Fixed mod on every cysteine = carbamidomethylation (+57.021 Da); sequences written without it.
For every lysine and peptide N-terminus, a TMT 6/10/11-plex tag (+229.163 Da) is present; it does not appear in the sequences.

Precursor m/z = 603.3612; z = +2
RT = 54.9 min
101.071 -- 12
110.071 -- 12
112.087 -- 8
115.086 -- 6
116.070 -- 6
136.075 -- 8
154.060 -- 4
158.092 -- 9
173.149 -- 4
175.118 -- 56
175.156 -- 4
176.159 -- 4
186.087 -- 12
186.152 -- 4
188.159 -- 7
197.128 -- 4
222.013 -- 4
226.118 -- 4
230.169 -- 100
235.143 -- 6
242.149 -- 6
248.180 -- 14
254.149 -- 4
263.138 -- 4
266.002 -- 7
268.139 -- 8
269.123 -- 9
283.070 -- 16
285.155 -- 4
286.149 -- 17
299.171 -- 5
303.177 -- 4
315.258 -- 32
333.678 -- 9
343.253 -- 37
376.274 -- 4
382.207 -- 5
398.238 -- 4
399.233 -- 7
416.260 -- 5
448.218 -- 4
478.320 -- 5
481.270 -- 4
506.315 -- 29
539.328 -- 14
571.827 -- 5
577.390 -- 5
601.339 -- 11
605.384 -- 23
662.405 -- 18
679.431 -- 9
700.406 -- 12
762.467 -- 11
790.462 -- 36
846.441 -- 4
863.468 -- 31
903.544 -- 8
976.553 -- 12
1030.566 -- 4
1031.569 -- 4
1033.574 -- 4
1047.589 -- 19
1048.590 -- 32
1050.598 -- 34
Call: IYVGQLQR
Estimated probability: 0.99
Modified residues: only the fixed ones | Molecular formula: C52[13C]4H93N14[15N]O14 | Matched intensity: 66% | Bond coverage: 7 of 7 | Organism: Mus musculus | Observed mass: 1204.708 Da | Residues the ladder does not order: none
Identified fragments:
101.071 -- 12 immonium Q
110.071 -- 12 ?
112.087 -- 8 immonium R-NH3
115.086 -- 6 ?
116.070 -- 6 ?
136.075 -- 8 immonium Y
154.060 -- 4 ?
158.092 -- 9 y1-NH3
173.149 -- 4 ?
175.118 -- 56 y1
175.156 -- 4 ?
176.159 -- 4 ?
186.087 -- 12 int(GQ)
186.152 -- 4 ?
188.159 -- 7 ?
197.128 -- 4 ?
222.013 -- 4 ?
226.118 -- 4 ?
230.169 -- 100 tag ion
235.143 -- 6 int(YV-CO)
242.149 -- 6 int(QL)
248.180 -- 14 ?
254.149 -- 4 ?
263.138 -- 4 int(YV)
266.002 -- 7 ?
268.139 -- 8 ?
269.123 -- 9 ?
283.070 -- 16 ?
285.155 -- 4 int(VGQ)
286.149 -- 17 y2-NH3
299.171 -- 5 int(GQL)
303.177 -- 4 y2
315.258 -- 32 a1
333.678 -- 9 ?
343.253 -- 37 b1
376.274 -- 4 ?
382.207 -- 5 ?
398.238 -- 4 int(VGQL)
399.233 -- 7 y3-NH3
416.260 -- 5 y3
448.218 -- 4 int(YVGQ)
478.320 -- 5 a2
481.270 -- 4 ?
506.315 -- 29 b2
539.328 -- 14 ?
571.827 -- 5 ?
577.390 -- 5 a3
601.339 -- 11 y5
605.384 -- 23 b3
662.405 -- 18 b4
679.431 -- 9 ?
700.406 -- 12 y6
762.467 -- 11 a5
790.462 -- 36 b5
846.441 -- 4 y7-NH3
863.468 -- 31 y7
903.544 -- 8 b6
976.553 -- 12 ?
1030.566 -- 4 ?
1031.569 -- 4 ?
1033.574 -- 4 ?
1047.589 -- 19 ?
1048.590 -- 32 ?
1050.598 -- 34 ?

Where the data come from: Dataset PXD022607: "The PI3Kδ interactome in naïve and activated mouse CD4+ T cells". Sample: Mus musculus. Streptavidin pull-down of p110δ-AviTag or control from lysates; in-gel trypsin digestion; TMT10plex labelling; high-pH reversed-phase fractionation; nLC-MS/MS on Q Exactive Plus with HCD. Sample conditions: material: CD4+ T cell blasts; extract: streptavidin affinity purification; mixed: p110δ-AviTag vs control pull-down, unstimulated vs TCR-stimulated. Proteolytic enzyme: trypsin. Acquired on Q Exactive Plus with HCD.